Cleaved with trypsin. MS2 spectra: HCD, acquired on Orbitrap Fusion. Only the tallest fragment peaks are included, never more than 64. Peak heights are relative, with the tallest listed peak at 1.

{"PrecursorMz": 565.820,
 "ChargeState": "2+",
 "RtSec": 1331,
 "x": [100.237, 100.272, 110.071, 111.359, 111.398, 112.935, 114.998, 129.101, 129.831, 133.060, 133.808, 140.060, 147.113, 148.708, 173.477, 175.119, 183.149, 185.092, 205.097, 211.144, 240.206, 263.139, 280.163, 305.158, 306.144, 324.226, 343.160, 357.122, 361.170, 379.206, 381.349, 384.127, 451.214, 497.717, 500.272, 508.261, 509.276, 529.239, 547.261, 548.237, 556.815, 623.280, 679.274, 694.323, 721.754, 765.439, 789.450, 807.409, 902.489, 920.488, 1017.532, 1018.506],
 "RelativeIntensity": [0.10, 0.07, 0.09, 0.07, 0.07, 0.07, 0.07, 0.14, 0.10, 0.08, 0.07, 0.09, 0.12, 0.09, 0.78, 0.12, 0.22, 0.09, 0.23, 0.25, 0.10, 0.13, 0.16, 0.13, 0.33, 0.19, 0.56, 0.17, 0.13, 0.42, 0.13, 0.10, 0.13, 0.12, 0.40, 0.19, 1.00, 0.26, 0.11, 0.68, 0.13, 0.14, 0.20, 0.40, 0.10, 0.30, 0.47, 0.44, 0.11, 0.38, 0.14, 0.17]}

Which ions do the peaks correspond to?
147.11: y1 +K
508.26: y4 +HSH
623.28: y5 +D
694.32: y6 +A
807.41: y7 +L
920.49: y8 +L
1017.53: y9 +P
509.28: y9++
211.14: b2 +IP
324.23: b3 +L
129.10: y1-H2O
902.49: y8-H2O
500.27: y9-H2O++
183.15: a2
556.82: precursor-H2O++
110.07: immonium H

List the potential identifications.
IPLLADHSHK
Confidence: confident

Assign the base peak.
m/z: 509.276 | Ion: y9++ | Description: the last 9 residues (PLLADHSHK), charge 2+